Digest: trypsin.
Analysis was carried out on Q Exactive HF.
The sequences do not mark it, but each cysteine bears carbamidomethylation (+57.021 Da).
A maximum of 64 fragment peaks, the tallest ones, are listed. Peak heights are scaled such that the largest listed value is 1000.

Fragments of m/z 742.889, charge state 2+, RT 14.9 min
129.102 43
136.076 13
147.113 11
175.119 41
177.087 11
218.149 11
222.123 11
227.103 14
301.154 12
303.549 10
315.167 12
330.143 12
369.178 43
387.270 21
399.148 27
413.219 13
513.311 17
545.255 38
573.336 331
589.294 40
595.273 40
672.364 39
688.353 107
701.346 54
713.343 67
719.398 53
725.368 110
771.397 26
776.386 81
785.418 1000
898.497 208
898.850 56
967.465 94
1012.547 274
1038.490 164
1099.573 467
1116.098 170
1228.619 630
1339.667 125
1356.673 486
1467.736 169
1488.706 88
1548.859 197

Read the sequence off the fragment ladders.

Given a precursor m/z of 742.889 and a charge of 2+, the neutral mass equals 1483.763 Da.

Reading from the C-terminal end, the y series starts at water plus a proton (19.018):
y1 175.119: +156.101 = R
y3 387.270: +212.151 = a mass that would fit L/I + V
y? 573.336: +186.066 = a mass that would fit W, or A + D, or E + G
y? 688.353: +115.017 = D
y? 785.418: +97.065 = P
y? 898.497: +113.079 = L/I
y? 1012.547: +114.050 = N
y? 1099.573: +87.026 = S
y? 1228.619: +129.046 = E
y? 1356.673: +128.054 = Q
Intact peptide (MH+) less the final y ion: 128.10 = K

What the steps support is KQESNLPD[186.066 Da][212.151 Da]R; they leave the rest open. L stands for leucine or isoleucine, which have the same mass.

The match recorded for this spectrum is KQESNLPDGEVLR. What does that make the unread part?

GE accounts for the 186.066 gap (calc. 186.064).
VL accounts for the 212.151 gap (calc. 212.152).
Its calculated mass is 1483.763 Da, and the precursor gives 1483.763.

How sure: 0.99
Peak assignments: 175.119 (y1) | 315.167 (internal-SNL) | 369.178 (b3-NH3) | 387.270 (y3) | 399.148 (internal-PDGE) | 573.336 (y5) | 688.353 (y6) | 785.418 (y7) | 898.497 (y8) | 1012.547 (y9) | 1099.573 (y10) | 1228.619 (y11) | 1339.667 (y12-NH3) | 1356.673 (y12)